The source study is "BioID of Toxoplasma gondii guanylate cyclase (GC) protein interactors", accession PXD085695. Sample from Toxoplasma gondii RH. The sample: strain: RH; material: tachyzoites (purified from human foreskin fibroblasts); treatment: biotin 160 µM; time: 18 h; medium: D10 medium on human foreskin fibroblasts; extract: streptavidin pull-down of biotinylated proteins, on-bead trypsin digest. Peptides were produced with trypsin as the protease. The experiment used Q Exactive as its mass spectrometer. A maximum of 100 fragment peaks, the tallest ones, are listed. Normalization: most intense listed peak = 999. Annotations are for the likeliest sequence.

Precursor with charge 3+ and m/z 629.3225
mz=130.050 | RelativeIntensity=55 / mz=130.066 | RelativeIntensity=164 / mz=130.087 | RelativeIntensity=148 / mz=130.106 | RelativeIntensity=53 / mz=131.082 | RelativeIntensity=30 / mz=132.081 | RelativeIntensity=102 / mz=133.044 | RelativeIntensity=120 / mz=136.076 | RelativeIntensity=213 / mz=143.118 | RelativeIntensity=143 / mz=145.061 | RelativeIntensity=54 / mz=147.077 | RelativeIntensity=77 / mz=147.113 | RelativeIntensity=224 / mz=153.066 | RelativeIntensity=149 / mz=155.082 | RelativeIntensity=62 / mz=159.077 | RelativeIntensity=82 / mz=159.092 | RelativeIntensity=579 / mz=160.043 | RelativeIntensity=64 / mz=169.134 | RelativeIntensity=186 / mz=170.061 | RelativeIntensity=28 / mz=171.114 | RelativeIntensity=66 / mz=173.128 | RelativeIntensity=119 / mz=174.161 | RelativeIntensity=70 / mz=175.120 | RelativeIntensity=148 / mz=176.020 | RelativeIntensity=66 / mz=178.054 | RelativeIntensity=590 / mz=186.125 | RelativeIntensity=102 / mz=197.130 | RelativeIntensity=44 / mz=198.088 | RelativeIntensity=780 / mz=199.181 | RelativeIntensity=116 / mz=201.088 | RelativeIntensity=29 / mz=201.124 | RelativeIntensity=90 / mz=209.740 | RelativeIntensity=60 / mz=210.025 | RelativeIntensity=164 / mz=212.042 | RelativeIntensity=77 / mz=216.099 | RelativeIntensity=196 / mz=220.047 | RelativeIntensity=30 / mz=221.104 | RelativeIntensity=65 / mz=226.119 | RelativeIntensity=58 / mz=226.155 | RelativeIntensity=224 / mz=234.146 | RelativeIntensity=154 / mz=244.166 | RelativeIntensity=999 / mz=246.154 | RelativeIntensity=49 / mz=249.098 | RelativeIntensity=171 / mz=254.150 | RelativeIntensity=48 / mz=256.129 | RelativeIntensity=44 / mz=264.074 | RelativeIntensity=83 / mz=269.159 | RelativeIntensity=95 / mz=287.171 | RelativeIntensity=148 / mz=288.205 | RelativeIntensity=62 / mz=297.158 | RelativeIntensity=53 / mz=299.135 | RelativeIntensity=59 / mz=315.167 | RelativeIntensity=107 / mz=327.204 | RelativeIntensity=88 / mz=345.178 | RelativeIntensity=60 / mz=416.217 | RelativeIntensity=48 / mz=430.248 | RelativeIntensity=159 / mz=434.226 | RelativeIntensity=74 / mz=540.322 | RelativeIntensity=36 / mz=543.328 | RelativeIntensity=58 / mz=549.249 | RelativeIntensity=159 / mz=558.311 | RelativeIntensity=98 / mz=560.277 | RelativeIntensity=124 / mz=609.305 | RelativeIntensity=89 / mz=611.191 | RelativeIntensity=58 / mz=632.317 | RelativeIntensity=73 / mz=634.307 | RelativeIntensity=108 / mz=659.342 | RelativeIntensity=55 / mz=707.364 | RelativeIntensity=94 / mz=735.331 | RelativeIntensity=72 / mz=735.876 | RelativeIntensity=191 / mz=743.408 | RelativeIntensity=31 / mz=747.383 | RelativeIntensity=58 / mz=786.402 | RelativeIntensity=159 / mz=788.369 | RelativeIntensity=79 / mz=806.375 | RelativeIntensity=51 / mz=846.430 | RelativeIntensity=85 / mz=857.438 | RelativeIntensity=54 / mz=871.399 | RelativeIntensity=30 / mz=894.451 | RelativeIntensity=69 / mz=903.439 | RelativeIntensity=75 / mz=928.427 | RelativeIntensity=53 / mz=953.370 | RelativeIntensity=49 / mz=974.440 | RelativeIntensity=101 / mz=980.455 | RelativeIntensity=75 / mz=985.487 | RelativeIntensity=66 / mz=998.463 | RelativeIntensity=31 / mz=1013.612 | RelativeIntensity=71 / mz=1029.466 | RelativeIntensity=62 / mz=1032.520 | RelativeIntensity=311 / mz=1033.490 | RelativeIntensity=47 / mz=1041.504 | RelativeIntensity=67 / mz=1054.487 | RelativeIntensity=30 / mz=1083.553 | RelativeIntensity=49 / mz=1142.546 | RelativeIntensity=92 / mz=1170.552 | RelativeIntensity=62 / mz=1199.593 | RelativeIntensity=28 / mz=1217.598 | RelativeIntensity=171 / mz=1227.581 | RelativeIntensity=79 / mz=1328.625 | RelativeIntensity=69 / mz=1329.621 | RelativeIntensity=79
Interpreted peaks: 147.113 [y1] | 244.166 [y2] | 430.248 [y3] | 543.328 [y4] | 743.408 [y6] | 903.439 [y7] | 1217.598 [y10] | 609.305 [y10(2+)] | 707.364 [y12(2+)] | 735.876 [y13(2+)] | 786.402 [y14(2+)] | 145.061 [b2] | 216.099 [b3] | 315.167 [b4] | 416.217 [b5] | 130.087 [y1-17] | 226.155 [y2-18] | 1199.593 [y10-18] | 198.088 [b3-18] | 297.158 [b4-18] | 287.171 [a4] | 254.150 [int. GPV] | 256.129 [int. TGP] | 133.044 [immonium C(cam)] | 159.092 [immonium W]
Likeliest peptide: GSAVTGPVGKEC[+57.0215]AELWPK
Confidence: 99%
Molecular formula: C83H132N22O26S
Calculated mass: 1884.9404 Da
Mass error: +2.8 ppm
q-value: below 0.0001
Protein: 60S ribosomal protein L23, putative (BN1205_096100, B9PK53)
Taxon: Toxoplasma gondii
Neutral mass: 1884.946 Da